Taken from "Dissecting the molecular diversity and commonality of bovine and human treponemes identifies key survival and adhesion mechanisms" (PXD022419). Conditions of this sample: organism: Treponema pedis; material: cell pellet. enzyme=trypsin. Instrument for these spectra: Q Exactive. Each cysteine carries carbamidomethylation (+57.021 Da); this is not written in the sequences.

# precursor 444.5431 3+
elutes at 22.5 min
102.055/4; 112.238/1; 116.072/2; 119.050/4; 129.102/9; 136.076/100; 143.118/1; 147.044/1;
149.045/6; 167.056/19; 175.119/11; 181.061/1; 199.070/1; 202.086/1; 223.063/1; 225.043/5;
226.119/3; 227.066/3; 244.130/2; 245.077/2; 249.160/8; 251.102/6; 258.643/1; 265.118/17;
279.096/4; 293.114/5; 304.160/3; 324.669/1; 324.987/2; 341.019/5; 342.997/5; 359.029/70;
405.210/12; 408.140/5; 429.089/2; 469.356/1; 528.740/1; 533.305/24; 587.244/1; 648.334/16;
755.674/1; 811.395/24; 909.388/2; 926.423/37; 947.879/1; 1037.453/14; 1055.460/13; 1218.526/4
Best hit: IYEDYDKTER (0.99)
Modifications: none; Chemical formula: C58H86N14O22; Matched intensity: 68%; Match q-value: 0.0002; Measured neutral mass: 1330.607 Da
Fragment ions:
- y1, 175.12
- y2, 304.16
- y3, 405.21
- y4, 533.31
- y5, 648.33
- y5++, 324.67
- y6, 811.40
- y7, 926.42
- y8, 1055.46
- y9, 1218.53
- y4-NH3++, 258.64
- y8-H2O, 1037.45
- a2, 249.16
- internal ED-H2O, 227.07
- internal DK, 244.13
- internal ED, 245.08
- internal DY-CO, 251.10
- internal YE-CO, 265.12
- internal DY, 279.10
- internal YE, 293.11
- internal YED, 408.14
- E immonium, 102.06
- Y immonium, 136.08